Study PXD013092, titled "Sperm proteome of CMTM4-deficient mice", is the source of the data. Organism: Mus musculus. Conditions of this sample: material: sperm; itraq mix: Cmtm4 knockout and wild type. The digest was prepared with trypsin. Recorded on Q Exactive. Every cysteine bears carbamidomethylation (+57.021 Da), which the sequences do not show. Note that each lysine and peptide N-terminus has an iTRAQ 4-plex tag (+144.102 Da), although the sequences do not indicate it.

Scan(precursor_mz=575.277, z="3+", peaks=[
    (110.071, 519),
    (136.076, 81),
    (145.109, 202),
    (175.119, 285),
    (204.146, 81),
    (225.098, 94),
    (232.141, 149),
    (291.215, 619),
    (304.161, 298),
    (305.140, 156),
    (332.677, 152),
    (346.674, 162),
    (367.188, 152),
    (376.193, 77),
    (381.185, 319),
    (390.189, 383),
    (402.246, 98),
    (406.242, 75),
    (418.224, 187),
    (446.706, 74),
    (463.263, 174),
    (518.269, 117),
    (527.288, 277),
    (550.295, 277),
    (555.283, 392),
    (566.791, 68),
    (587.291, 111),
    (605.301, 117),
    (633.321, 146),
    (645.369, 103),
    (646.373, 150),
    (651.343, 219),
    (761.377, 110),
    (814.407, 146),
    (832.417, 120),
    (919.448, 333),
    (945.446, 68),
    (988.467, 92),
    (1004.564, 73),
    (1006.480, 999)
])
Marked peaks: 291.22 = y1+ | 110.07 = imm H | 555.28 = b3+ | 390.19 = b5++ | 381.19 = b5-H2O++ | 527.29 = a3+ | 550.30 = y4+ | 651.34 = y5+ | 145.11 = intact tag | 418.22 = b2+ | 463.26 = y3+ | 346.67 = b4++ | 305.14 = b1+ | 814.41 = y6+ | 225.10 = int HS | 136.08 = imm Y | 406.24 = y2+ | 446.71 = b6-H2O++ | 945.45 = y7+
Peptide candidates:
1. CLHHSMYTSGDK (prob. 99%)
Modifications: only the fixed ones | Theoretical neutral mass: 1722.8061 Da | Matched intensity: 54% | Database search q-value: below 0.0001 | Protein: A-kinase anchor protein 4 (Akap4, Q60662) | Species: Mus musculus